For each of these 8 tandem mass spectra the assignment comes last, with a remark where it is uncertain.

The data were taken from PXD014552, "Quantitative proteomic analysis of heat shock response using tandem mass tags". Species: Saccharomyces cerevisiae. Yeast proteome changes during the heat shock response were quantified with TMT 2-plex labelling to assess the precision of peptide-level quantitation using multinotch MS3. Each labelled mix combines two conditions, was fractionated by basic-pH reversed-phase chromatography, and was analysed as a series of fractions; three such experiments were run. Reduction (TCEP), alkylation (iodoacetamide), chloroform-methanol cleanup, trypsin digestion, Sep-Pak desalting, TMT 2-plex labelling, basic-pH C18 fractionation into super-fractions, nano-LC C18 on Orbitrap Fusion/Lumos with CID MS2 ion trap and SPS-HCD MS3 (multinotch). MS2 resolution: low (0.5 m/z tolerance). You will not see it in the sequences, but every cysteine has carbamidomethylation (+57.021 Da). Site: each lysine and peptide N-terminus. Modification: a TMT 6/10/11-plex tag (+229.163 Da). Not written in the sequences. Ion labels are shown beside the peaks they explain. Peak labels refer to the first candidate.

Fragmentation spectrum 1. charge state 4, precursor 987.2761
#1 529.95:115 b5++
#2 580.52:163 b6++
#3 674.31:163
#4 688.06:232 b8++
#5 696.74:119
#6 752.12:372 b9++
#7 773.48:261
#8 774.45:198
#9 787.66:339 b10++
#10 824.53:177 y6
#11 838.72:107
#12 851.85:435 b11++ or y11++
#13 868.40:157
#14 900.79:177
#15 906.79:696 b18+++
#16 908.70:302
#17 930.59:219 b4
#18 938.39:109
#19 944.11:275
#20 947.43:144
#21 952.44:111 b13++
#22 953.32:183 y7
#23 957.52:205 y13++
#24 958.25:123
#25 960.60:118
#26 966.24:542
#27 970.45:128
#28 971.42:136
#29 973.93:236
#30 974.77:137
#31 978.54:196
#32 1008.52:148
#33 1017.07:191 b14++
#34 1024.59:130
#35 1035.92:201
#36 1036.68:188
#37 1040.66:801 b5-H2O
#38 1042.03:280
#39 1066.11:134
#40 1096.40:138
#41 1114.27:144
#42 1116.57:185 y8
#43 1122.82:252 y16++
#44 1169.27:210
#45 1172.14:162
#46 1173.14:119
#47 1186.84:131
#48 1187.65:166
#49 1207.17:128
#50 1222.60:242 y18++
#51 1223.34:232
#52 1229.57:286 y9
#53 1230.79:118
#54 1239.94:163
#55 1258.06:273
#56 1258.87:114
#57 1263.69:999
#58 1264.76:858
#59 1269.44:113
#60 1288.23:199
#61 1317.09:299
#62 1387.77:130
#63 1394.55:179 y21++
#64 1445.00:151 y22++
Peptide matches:
1) ELKTQTSQQAENSEVIKDLYEYLCNVR (confidence 0.99)
Modified residues: only the fixed ones | Theoretical neutral mass: 3945.0762 Da | Protein match: Monopolin complex subunit CSM1 (CSM1, P25651) | Position in protein: 59-85

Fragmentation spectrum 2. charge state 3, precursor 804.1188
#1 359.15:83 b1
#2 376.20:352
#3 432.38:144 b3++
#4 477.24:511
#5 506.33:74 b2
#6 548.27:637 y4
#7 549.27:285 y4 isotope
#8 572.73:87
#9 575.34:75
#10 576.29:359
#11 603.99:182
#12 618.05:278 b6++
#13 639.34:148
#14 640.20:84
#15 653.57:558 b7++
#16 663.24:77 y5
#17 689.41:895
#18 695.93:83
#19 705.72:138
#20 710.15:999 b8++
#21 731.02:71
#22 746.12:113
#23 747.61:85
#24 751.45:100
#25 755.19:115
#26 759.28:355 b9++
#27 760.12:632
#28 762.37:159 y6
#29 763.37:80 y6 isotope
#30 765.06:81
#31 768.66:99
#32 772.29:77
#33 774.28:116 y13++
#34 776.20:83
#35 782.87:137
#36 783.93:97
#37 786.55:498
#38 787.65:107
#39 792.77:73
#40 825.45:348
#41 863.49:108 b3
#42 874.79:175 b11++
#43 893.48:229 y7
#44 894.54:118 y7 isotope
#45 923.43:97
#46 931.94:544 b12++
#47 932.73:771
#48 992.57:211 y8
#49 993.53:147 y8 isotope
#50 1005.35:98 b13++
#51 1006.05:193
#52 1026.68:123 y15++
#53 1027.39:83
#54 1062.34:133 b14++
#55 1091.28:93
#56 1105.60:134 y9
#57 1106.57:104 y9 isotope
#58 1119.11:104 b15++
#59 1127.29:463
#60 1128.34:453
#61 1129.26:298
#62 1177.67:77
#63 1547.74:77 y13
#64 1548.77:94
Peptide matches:
1) EFKPNCALVMVDFLIR (confidence 0.99)
Modified residues: only the fixed ones | Theoretical neutral mass: 2409.3318 Da | Protein match: Uncharacterized protein YJR142W (YJR142W, P47173) | Position in protein: 298-313

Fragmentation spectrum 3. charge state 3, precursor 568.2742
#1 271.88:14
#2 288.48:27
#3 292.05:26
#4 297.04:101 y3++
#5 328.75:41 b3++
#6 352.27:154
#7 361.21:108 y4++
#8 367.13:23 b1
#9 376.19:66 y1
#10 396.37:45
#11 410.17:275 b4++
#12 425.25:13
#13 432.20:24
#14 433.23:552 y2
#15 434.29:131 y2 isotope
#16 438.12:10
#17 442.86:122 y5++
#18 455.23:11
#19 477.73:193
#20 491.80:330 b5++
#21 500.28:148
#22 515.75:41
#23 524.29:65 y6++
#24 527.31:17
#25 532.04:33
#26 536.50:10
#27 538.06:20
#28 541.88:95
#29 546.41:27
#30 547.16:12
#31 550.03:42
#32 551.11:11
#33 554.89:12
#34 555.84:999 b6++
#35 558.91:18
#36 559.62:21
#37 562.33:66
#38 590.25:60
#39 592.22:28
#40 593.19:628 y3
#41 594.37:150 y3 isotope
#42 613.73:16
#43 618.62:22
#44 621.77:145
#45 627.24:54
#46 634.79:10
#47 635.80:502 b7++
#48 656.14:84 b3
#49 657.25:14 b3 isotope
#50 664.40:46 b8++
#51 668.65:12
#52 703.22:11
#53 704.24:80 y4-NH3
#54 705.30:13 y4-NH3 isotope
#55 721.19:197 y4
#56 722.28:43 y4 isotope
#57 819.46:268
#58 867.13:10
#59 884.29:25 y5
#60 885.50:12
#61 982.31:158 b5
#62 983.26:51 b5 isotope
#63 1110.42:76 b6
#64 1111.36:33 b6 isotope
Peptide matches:
1) HCEYYQCGK (confidence 0.99)
Modified residues: only the fixed ones | Theoretical neutral mass: 1701.8009 Da

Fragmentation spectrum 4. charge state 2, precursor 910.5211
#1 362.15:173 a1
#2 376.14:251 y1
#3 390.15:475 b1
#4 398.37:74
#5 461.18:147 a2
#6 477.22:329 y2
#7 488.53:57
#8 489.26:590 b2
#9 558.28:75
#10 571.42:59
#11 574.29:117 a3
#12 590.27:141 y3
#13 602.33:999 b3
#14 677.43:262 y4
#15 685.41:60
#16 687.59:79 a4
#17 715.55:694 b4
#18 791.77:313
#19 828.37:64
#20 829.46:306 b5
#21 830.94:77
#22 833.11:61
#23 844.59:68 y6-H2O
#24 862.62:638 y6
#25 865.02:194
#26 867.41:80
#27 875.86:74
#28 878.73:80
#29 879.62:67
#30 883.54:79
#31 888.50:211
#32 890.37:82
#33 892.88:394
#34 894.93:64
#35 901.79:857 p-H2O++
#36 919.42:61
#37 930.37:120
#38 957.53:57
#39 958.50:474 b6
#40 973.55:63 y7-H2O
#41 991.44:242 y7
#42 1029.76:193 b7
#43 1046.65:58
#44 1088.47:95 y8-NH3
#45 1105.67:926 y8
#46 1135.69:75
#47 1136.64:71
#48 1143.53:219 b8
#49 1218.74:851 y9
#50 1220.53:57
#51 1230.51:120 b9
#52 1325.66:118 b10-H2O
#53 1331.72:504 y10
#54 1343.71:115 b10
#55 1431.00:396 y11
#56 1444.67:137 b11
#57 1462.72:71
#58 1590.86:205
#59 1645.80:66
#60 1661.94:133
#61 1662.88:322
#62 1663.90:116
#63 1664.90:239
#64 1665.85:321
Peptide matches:
1) CVIINEANSLTK (confidence 0.99)
Modified residues: only the fixed ones | Theoretical neutral mass: 1819.0279 Da | Protein match: Replication factor C subunit 5 (RFC5, P38251) | Position in protein: 137-148

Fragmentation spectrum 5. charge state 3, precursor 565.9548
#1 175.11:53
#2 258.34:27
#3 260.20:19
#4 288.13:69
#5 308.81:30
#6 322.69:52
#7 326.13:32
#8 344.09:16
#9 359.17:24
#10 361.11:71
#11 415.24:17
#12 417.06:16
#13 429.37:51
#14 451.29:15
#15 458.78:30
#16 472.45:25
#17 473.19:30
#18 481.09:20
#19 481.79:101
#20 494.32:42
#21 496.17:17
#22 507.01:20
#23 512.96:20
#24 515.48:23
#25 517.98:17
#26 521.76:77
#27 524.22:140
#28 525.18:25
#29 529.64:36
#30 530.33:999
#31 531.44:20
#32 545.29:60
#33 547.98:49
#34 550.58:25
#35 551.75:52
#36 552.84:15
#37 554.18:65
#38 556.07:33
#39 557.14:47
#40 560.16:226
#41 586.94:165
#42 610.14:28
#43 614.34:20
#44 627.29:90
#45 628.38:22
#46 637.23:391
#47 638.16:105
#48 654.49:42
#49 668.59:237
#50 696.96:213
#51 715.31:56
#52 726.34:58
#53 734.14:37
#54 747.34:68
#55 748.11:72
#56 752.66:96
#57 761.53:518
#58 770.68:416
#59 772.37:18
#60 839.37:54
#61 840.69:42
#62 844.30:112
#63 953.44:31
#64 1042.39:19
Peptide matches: unassigned

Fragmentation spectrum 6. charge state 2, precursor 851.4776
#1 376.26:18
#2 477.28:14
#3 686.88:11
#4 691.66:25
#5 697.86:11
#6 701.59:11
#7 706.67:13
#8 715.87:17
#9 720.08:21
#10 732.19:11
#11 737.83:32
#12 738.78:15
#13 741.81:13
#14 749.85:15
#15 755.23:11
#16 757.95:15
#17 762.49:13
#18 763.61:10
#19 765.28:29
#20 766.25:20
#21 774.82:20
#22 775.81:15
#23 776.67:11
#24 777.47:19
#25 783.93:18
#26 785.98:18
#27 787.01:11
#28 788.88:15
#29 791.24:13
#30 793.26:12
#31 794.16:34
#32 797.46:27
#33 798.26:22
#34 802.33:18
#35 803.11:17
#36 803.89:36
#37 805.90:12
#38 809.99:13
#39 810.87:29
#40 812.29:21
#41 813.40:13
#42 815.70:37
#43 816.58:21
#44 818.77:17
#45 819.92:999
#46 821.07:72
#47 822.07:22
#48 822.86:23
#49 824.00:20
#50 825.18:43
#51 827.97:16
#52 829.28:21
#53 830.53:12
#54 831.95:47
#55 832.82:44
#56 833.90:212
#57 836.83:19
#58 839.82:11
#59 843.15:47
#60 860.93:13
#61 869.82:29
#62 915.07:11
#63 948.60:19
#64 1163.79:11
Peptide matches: unidentified

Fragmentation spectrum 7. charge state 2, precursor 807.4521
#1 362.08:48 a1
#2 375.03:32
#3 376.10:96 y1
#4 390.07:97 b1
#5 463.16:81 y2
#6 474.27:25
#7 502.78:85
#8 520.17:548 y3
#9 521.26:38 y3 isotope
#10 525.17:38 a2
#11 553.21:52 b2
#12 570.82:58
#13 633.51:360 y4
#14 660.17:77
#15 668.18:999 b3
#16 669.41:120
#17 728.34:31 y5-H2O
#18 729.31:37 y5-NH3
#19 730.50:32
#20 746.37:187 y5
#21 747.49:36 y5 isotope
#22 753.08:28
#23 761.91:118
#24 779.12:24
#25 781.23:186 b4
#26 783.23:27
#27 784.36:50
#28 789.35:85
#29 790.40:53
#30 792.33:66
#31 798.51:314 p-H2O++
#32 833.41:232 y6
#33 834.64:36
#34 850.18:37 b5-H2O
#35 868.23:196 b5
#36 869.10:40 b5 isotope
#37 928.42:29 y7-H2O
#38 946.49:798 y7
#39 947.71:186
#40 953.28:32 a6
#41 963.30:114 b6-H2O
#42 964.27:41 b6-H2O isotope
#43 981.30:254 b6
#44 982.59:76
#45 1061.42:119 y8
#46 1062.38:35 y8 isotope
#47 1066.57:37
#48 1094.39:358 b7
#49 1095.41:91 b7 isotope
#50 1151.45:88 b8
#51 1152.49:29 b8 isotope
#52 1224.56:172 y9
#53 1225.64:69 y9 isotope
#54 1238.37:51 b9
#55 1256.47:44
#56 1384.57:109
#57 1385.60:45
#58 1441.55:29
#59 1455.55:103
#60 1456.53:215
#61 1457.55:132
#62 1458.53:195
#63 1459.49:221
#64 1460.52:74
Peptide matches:
1) CYDLSLIGSK (confidence 0.99)
Modified residues: only the fixed ones | Theoretical neutral mass: 1612.8900 Da | Protein match: Pre-rRNA-processing protein IPI3 (IPI3, P53877) | Position in protein: 223-232

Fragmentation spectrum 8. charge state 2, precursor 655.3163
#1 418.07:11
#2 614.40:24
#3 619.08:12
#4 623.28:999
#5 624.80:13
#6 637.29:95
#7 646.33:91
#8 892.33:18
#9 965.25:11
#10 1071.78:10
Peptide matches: no reliable match